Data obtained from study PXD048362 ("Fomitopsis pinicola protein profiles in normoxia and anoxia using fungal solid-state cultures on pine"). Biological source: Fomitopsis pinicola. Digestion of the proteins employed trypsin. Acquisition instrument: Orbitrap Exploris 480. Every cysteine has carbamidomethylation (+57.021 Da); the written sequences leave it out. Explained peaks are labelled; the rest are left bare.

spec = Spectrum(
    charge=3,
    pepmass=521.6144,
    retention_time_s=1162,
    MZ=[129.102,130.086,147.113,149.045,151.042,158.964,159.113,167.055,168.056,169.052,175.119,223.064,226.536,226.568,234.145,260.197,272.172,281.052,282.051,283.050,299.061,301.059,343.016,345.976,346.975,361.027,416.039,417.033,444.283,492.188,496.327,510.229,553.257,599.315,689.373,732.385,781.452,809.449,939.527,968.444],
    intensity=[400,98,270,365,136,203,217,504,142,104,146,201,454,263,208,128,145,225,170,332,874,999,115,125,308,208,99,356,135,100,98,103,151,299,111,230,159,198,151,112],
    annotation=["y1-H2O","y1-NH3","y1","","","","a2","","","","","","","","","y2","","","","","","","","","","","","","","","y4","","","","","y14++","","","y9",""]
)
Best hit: VSAQTHSGLADHVIK (confidence 0.90)
Chemical formula: C67H111N21O22
Calculated mass: 1561.8213 Da
Protein: Polyketide synthase (FOMPIDRAFT_55309, S8DP68)
Protein positions: 896-910
Residues whose order the peaks leave open: S2-H6, S7-D11, H12-V13